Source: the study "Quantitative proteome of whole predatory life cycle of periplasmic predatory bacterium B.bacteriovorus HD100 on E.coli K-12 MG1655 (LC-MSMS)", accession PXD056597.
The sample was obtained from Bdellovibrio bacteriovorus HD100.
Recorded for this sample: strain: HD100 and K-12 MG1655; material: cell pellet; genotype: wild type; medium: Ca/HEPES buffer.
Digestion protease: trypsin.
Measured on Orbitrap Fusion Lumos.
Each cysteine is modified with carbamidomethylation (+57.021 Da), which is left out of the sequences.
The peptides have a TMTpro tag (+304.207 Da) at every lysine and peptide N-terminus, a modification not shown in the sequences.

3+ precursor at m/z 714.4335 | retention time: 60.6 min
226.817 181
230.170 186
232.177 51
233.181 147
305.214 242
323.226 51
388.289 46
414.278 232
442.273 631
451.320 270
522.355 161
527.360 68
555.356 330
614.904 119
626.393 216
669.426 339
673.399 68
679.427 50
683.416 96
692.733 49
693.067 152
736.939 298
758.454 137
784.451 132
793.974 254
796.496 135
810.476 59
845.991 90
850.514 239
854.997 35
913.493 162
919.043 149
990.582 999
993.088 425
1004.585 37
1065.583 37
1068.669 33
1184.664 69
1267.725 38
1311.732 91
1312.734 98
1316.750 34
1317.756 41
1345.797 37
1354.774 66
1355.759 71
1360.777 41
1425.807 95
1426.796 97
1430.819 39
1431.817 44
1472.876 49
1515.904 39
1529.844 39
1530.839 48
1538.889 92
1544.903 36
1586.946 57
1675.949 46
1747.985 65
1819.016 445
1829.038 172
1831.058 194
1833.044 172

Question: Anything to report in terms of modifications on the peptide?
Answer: No modifications to list.

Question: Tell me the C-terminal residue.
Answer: Lysine (K)

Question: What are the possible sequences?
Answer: HIAGLKEDFAK - confident, 99%

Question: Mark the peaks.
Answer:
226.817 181 unassigned
230.170 186 unassigned
232.177 51 unassigned
233.181 147 unassigned
305.214 242 whole tag
323.226 51 unassigned
388.289 46 unassigned
414.278 232 a1
442.273 631 b1
451.320 270 y1
522.355 161 y2
527.360 68 a2
555.356 330 b2
614.904 119 b6²⁺
626.393 216 b3
669.426 339 y3
673.399 68 y6²⁺
679.427 50 b7²⁺
683.416 96 b4
692.733 49 unassigned
693.067 152 unassigned
736.939 298 b8²⁺
758.454 137 y8²⁺
784.451 132 y4
793.974 254 y9²⁺
796.496 135 b5
810.476 59 b9²⁺
845.991 90 b10²⁺
850.514 239 y10²⁺
854.997 35 unassigned
913.493 162 y5
919.043 149 unassigned
990.582 999 unassigned
993.088 425 unassigned
1004.585 37 unassigned
1065.583 37 unassigned
1068.669 33 unassigned
1184.664 69 unassigned
1267.725 38 unassigned
1311.732 91 unassigned
1312.734 98 unassigned
1316.750 34 unassigned
1317.756 41 unassigned
1345.797 37 y6
1354.774 66 unassigned
1355.759 71 unassigned
1360.777 41 unassigned
1425.807 95 unassigned
1426.796 97 unassigned
1430.819 39 unassigned
1431.817 44 unassigned
1472.876 49 b8
1515.904 39 y8
1529.844 39 unassigned
1530.839 48 unassigned
1538.889 92 unassigned
1544.903 36 unassigned
1586.946 57 y9
1675.949 46 unassigned
1747.985 65 unassigned
1819.016 445 unassigned
1829.038 172 unassigned
1831.058 194 unassigned
1833.044 172 unassigned

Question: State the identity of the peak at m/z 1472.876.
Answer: The peak at m/z 1472.876 is b8: the first 8 residues (HIAGLKED), charge 1+.

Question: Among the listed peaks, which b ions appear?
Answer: b1, b2, b3, b4, b5, b6, b7, b8, b9 and b10.

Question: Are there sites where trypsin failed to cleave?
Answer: Yes, 1; the enzyme did not cut after K6.